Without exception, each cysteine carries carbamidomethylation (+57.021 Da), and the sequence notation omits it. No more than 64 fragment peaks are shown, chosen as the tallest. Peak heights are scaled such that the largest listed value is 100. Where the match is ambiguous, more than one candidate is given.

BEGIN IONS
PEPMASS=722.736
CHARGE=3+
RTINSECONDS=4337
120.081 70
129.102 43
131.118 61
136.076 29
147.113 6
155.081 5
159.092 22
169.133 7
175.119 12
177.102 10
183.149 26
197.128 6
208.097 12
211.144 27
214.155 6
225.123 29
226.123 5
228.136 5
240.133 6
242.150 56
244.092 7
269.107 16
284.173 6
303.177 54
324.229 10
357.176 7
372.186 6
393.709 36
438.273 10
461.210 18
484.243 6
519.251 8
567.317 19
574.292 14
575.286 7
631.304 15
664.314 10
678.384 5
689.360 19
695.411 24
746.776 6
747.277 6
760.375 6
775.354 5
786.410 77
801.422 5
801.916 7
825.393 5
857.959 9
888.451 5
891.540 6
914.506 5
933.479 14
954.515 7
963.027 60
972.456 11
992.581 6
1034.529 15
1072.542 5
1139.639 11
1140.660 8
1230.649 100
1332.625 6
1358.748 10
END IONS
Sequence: LQPLLNEKPVTFPGLTDQR [0.99]
PTMs: none
Monoisotopic mass: 2165.1845 Da
Matched intensity: 67%
Backbone bonds with an ion: 13 of 18
Peak labels:
120.081  imm. F
155.081  int PG
169.133  int PV-CO
175.119  y1
183.149  int PL-CO
197.128  int PV
211.144  int PL
214.155  a2
225.123  b2-NH3
228.136  int LN
242.150  b2
244.092  int NE
303.177  y2
324.229  int PLL
357.176  int LNE
372.186  int NEK
393.709  y7++
438.273  int PLLN
484.243  int PGLTD
519.251  y4
567.317  int PLLNE
689.360  y6
695.411  int PLLNEK
786.410  y7
801.422  y14++
801.916  y14++ 13C
857.959  y15++
914.506  y16++
933.479  y8
954.515  y17-NH3++
963.027  y17++
1034.529  y9
1230.649  y11
1358.748  y12

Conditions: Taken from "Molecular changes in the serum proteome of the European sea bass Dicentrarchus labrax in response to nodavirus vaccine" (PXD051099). Material from Dicentrarchus labrax was analysed. The study characterises the serum proteome of European sea bass by shotgun proteomics and compares serum from fish vaccinated against red-spotted grouper nervous necrosis nodavirus (RGNNV) with serum from unvaccinated fish. Sample details: material: blood serum. For digestion, trypsin was used. The spectra were recorded on Orbitrap Exploris 480.